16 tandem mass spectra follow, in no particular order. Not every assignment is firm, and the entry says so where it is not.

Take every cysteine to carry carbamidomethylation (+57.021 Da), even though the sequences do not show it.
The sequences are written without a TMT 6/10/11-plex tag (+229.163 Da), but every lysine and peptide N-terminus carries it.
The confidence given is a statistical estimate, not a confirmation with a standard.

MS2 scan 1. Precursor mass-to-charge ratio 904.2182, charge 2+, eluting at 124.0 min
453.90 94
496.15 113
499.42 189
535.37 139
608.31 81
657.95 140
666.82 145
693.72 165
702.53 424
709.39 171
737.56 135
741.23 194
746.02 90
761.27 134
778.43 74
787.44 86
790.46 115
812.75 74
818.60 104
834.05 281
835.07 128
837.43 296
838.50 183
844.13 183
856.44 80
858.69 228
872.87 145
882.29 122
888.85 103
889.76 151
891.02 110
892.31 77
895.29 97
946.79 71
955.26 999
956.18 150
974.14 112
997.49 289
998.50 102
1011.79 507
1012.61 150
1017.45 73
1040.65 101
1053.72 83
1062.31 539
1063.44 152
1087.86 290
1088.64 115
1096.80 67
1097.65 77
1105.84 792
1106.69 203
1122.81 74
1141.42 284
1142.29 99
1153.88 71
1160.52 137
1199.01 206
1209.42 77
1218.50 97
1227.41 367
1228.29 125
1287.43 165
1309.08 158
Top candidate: unassigned

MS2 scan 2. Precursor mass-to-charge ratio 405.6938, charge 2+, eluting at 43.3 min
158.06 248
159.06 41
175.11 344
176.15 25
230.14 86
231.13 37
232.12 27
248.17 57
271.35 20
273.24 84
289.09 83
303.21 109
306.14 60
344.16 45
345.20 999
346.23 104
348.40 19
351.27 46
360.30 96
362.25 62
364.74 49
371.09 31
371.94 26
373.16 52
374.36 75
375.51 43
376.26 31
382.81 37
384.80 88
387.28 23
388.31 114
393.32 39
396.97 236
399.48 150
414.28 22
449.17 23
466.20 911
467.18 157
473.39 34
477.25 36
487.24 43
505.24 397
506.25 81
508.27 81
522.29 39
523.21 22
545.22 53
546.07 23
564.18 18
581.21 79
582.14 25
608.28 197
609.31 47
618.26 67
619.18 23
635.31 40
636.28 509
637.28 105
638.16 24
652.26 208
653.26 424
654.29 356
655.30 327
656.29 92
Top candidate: no confident match

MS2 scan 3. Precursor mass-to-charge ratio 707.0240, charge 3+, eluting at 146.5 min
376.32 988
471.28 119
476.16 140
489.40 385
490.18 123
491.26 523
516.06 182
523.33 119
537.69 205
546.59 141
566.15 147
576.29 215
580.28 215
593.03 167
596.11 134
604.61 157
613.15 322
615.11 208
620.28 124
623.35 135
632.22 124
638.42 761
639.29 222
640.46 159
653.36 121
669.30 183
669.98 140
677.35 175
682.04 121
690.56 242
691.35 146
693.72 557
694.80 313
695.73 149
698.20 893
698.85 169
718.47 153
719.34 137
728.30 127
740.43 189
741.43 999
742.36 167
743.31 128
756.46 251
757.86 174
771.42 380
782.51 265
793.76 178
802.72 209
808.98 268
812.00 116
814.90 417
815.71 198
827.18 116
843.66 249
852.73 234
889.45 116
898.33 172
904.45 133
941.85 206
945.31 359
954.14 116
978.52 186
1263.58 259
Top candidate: EFFEYFGNFAFDK (probable)
Order taken from the database: E1-F3, Y5-N8, F9-A10
Peak identities: y1 at 376.32; y2 at 491.26; b8-H2O++ at 623.35; b8++ at 632.22; y3 at 638.42; y3 13C at 639.29; b3 at 653.36; y9++ at 669.30; b10++ at 741.43; b4 at 782.51; b11++ at 814.90; b8 at 1263.58

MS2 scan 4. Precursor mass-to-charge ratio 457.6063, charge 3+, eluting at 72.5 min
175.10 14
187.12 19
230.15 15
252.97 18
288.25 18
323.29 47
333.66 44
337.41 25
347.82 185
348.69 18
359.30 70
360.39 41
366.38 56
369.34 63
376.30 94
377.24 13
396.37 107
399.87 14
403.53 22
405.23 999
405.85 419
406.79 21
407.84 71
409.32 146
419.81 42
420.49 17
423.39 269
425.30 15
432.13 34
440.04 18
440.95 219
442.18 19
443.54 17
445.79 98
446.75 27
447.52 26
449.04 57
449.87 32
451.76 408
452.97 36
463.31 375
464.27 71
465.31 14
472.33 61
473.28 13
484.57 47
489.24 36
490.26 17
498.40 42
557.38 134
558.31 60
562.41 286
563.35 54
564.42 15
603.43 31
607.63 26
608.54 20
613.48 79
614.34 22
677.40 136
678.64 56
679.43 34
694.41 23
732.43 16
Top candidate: VLDHDVSK (probable)
Order taken from the database: V1-D3
Peak identities: b4++ at 347.82; y1-NH3 at 359.30; y1 at 376.30; y1 13C at 377.24; b5-H2O++ at 396.37; b5++ at 405.23; y5++ at 407.84; b6-H2O++ at 445.79; parent-H2O+++ at 451.76; y2 at 463.31; y2 13C at 464.27; b7++ at 498.40; b3 at 557.38; b3 13C at 558.31; y3 at 562.41; y3 13C at 563.35; y4 at 677.40; b4 at 694.41

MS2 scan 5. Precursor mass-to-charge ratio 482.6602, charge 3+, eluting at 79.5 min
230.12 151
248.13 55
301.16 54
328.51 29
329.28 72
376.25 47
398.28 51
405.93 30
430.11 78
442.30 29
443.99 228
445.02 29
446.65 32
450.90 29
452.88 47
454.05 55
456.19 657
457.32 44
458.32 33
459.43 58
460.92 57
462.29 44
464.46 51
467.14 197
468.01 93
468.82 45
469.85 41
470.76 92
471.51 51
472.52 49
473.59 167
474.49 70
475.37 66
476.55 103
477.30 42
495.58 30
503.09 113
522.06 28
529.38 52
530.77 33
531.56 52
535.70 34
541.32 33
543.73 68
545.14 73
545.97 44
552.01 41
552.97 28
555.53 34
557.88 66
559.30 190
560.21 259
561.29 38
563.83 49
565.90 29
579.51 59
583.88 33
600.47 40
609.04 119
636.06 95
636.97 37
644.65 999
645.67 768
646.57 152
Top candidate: VLSKPSK (possible) / VISKPSK (unlikely)
Leucine and isoleucine cannot be told apart here.
Peak identities under the best match: b1 at 329.28; y1 at 376.25; b2 at 442.30; b4++ at 443.99; y5++ at 503.09; b3 at 529.38; y6++ at 559.30; y3 at 560.21; y3 13C at 561.29

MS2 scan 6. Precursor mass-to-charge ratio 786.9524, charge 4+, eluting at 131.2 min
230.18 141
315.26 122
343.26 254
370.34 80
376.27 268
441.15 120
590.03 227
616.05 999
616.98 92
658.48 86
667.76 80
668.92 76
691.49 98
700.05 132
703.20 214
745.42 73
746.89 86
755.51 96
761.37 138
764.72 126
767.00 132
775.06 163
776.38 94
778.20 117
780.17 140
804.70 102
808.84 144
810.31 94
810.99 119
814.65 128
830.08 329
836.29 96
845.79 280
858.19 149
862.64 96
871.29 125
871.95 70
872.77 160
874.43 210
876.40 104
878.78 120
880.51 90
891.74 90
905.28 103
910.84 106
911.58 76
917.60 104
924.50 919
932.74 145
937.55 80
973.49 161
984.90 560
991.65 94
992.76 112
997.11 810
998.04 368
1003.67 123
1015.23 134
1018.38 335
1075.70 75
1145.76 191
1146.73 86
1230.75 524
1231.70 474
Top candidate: not identified

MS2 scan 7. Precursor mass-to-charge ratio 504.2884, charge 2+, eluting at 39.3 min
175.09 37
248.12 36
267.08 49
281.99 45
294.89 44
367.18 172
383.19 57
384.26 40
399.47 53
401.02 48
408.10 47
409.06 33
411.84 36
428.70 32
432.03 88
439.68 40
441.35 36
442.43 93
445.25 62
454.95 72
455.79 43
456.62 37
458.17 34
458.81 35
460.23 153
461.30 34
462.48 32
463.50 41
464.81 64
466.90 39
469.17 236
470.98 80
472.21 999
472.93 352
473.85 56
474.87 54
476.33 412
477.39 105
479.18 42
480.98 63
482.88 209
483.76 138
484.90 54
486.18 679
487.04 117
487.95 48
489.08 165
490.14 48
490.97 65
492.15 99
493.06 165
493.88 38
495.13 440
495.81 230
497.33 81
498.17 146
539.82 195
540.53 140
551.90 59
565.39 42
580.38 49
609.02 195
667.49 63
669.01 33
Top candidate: unknown

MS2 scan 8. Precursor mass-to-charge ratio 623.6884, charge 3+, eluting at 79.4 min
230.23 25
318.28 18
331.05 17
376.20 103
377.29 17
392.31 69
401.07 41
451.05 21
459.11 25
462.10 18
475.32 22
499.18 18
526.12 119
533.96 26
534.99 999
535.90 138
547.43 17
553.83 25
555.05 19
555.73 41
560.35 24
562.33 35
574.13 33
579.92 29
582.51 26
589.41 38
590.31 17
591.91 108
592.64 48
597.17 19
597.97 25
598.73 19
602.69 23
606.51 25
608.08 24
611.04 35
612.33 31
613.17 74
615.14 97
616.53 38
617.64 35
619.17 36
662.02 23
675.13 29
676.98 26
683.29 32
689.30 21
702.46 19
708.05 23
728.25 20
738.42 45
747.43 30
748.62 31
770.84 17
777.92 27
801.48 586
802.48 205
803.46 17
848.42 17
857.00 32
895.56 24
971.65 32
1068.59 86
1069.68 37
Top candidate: NPSSSVPPPSAGSVK (probable)
Order taken from the database: N1-S4, S5-V6, P8-G12
Peak identities: y1 at 376.20; y1 13C at 377.29; y2 at 475.32; y9-H2O++ or y9-NH3++ at 526.12; y9++ at 534.99; y3 at 562.33; b4 at 615.14; b14++ at 747.43; b6 at 801.48; b6 13C at 802.48; y8 at 971.65; y9 at 1068.59; y9 13C at 1069.68

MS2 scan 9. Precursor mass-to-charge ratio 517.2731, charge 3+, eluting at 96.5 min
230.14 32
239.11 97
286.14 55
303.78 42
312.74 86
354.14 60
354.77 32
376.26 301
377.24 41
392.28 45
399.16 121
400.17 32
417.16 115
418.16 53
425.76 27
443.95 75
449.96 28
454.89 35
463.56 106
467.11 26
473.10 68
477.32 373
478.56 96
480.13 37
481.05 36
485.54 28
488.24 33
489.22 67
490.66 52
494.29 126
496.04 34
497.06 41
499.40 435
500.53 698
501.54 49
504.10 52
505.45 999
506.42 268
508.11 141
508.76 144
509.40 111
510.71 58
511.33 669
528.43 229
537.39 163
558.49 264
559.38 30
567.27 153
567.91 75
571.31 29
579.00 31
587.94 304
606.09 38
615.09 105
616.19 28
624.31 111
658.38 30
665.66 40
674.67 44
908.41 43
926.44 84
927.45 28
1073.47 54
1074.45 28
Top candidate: no confident match

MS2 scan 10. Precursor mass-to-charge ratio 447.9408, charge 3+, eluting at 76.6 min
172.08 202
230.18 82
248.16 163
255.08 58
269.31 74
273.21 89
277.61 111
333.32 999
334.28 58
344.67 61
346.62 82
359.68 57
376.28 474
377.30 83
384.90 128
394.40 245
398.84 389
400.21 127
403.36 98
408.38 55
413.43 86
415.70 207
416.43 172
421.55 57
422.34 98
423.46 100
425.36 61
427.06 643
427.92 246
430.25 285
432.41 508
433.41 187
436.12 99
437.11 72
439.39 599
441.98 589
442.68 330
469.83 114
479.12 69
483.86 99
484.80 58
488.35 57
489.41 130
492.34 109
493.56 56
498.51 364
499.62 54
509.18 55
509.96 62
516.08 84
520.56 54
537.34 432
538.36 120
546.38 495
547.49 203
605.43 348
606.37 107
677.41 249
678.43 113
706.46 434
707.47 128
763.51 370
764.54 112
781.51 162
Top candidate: GLHQMGIK (probable)
Order taken from the database: G1-L2
Peak identities: b3++ at 269.31; b4++ at 333.32; y1 at 376.28; y1 13C at 377.30; b5++ at 398.84; b2 at 400.21; y5++ at 403.36; b6++ at 427.06; parent-H2O+++ at 441.98; b7++ at 483.86; y2 at 489.41; b3 at 537.34; b3 13C at 538.36; y3 at 546.38; y3 13C at 547.49; y4 at 677.41; y4 13C at 678.43

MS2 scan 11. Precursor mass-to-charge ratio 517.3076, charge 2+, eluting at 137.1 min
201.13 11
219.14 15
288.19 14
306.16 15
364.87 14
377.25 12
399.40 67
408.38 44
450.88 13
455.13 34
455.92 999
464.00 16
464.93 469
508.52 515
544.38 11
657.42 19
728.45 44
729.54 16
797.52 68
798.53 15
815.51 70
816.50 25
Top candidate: unidentified

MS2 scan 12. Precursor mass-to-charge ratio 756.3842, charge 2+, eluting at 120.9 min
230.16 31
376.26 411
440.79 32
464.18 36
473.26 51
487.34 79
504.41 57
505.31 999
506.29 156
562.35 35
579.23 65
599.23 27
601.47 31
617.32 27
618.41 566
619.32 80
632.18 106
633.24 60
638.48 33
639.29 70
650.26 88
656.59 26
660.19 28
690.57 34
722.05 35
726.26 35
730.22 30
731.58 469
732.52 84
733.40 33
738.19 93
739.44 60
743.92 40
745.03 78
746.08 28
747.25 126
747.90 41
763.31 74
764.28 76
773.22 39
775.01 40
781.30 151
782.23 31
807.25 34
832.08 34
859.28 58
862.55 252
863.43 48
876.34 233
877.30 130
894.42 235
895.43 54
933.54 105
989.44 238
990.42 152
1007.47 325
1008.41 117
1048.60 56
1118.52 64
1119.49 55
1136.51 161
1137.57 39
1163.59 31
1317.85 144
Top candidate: NEQM[Oxidation]MEQK (likely)
Peak identities: y1 at 376.26; b2 at 473.26; y2-NH3 at 487.34; y2 at 504.41; b3 at 601.47; b4-H2O at 730.22; y4 at 764.28; y5-NH3 at 894.42; y5-NH3 13C at 895.43; b7-H2O at 1118.52; b7 at 1136.51; b7 13C at 1137.57

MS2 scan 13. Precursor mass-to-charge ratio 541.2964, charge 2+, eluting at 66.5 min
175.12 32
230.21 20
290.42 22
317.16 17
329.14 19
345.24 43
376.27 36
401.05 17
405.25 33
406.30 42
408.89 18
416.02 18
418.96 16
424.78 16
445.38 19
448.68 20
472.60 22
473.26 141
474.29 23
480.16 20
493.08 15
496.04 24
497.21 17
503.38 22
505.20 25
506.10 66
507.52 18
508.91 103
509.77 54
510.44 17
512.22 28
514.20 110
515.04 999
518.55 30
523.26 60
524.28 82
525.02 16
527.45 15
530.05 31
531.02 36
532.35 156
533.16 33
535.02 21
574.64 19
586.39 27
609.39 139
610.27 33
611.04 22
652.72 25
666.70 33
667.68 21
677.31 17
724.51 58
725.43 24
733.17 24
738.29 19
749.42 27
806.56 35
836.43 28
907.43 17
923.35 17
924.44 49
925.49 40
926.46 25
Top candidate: QDLYSAR (probable)
Order taken from the database: none
Peak identities: y1 at 175.12; b2 at 473.26; b2 13C at 474.29; parent-H2O++ at 532.35; b3 at 586.39; y5 at 609.39; y5 13C at 610.27; y6 at 724.51; y6 13C at 725.43; b4 at 749.42; b5 at 836.43

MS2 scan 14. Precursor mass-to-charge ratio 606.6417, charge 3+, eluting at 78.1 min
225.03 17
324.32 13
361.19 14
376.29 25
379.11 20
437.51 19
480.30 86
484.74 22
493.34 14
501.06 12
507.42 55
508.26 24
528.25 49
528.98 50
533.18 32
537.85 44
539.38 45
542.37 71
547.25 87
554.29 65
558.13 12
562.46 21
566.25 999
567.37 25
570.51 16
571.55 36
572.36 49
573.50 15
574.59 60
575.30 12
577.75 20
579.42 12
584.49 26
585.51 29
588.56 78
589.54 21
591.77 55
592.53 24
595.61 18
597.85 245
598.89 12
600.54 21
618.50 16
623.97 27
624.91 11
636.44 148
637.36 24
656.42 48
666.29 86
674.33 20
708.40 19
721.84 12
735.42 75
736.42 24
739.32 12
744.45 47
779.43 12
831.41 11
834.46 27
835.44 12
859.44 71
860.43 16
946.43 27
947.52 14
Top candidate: unassigned

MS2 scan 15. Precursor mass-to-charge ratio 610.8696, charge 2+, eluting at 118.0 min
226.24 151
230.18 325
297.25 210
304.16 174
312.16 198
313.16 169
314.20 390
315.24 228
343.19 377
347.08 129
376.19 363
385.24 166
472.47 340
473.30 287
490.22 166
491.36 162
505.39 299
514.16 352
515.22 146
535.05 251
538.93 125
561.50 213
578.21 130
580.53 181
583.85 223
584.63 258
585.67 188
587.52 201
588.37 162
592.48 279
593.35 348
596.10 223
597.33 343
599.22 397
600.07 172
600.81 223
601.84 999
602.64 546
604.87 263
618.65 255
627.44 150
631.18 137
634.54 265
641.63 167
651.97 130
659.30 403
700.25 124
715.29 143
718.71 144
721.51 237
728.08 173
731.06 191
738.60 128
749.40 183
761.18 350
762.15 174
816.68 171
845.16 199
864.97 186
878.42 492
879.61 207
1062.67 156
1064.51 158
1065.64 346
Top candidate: unidentified

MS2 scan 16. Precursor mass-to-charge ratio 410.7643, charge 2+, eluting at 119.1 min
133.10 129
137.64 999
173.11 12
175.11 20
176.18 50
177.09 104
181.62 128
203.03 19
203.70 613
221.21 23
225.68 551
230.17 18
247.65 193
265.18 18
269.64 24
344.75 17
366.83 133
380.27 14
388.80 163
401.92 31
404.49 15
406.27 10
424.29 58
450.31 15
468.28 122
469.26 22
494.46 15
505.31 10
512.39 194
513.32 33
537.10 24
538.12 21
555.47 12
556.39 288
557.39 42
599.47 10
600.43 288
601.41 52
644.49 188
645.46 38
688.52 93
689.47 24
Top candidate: unassigned

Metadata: This one is from Homo sapiens. The study used BioID2 proximity labeling in intact cells to find proteins that selectively interact with the GTP-bound (active) form of Gαi1. Biotinylated proteins from cells expressing BioID2-tagged Gαi1 constructs, including a constitutively active mutant, were compared by TMT 10-plex quantitative proteomics. All conditions are multiplexed in one pooled, fractionated sample. Proteolytic enzyme: trypsin. The measurements used Orbitrap Fusion as the mass spectrometer and CID for fragmentation. The fragment scans are low resolution (about ±0.5 m/z).